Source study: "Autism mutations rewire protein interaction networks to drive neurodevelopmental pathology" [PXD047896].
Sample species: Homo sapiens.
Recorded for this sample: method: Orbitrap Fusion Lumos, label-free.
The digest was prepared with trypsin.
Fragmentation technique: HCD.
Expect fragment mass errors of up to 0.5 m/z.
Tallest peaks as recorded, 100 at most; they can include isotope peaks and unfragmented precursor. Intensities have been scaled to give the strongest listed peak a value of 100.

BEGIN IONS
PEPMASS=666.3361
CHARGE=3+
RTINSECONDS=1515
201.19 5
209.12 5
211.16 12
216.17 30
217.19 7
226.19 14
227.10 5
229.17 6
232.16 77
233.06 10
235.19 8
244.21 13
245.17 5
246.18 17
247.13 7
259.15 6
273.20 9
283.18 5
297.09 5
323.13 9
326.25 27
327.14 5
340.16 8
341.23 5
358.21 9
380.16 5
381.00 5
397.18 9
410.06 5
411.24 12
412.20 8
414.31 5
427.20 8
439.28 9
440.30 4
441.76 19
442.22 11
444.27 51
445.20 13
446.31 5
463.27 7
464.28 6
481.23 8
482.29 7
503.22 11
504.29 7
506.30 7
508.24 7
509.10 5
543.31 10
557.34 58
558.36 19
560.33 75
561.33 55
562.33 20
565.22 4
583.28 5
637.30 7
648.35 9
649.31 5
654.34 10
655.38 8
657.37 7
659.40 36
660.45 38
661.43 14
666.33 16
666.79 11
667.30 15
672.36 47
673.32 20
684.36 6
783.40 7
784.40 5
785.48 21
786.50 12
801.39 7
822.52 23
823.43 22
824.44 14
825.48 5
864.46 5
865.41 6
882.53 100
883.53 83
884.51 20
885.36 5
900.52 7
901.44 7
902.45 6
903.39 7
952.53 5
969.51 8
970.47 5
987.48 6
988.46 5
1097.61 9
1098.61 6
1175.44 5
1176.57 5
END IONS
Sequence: ENNGKEEVSKPLDIPDGR - 99%
PTMs: none
Formula: C83H137N25O32
Calculated mass: 1995.9861 Da
Precursor mass error: +0.2 ppm
Intensity explained: 41%
Bond coverage: 11 of 17
Protein match: Glucocorticoid-induced transcript 1 protein (GLCCI1, Q86VQ1)
Neutral mass: 1995.986 Da
Stretches of unproven order: E1-N2, G4-K5, L12-D13, P15-D16, G17-R18
Peak identities:
232.16 y2+ +GR
444.27 y4+ +PD
557.34 y5+ +I
785.48 y7+ +LD
882.53 y8+ +P
1097.61 y10+ +SK
244.21 b2+ +EN
358.21 b3+ +N
543.31 b5+ +GK
801.39 b7+ +EE
900.52 b8+ +V
987.48 b9+ +S
481.23 b13+++
427.20 y4-NH3+
864.46 y8-H2O+
226.19 b2-H2O+
340.16 b3-H2O+
397.18 b4-H2O+
969.51 b9-H2O+
216.17 a2+
441.76 y8++ or b8-H2O++
672.36 y6+ or b6+
660.45 precursor-H2O+++
445.20 y4+ M+1
786.50 y7+ M+1
1098.61 y10+ M+1